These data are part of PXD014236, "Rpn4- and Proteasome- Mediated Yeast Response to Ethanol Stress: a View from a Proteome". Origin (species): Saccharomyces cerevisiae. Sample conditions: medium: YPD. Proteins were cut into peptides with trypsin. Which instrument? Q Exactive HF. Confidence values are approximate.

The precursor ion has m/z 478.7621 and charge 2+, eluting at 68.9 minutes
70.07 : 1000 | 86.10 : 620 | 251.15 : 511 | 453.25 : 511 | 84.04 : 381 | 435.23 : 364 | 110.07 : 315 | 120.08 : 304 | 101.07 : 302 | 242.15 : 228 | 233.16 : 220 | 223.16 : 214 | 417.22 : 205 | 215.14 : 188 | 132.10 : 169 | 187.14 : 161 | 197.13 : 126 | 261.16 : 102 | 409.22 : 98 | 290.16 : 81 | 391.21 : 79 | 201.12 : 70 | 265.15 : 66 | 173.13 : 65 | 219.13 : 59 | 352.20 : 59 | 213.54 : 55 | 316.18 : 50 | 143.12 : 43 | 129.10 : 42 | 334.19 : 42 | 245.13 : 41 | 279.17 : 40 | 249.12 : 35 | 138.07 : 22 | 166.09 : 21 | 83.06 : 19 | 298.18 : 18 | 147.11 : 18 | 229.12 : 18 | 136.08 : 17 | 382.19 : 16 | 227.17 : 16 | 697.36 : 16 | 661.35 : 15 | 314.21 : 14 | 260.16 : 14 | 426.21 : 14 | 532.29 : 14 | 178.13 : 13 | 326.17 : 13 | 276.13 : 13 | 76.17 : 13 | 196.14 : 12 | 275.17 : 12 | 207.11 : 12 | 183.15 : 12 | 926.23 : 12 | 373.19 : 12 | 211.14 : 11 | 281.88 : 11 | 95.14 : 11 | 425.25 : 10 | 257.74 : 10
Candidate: HLTTPFQL - 0.98
Monoisotopic mass: 955.5127 Da; Explained intensity: 77%; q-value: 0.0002; Protein match: Glucokinase-1 (GLK1, P17709); Neutral mass: 955.510 Da; Residues the ladder does not order: H1-L2, P5-F6
Fragment assignments: 70.07 -> imm. P; 84.04 -> imm. Q-NH3; 86.10 -> imm. L/I; 101.07 -> imm. Q; 110.07 -> imm. H; 120.08 -> imm. F; 132.10 -> y1+; 187.14 -> internal LT-CO; 197.13 -> internal LT-H2O; 215.14 -> internal LT; 223.16 -> a2+; 242.15 -> y2-H2O+; 245.13 -> internal PF; 251.15 -> b2+; 260.16 -> y2+; 276.13 -> internal FQ; 334.19 -> b3-H2O+; 352.20 -> b3+; 373.19 -> internal PFQ; 425.25 -> a4+; 435.23 -> b4-H2O+; 453.25 -> b4+; 532.29 -> b5-H2O+; 697.36 -> b6+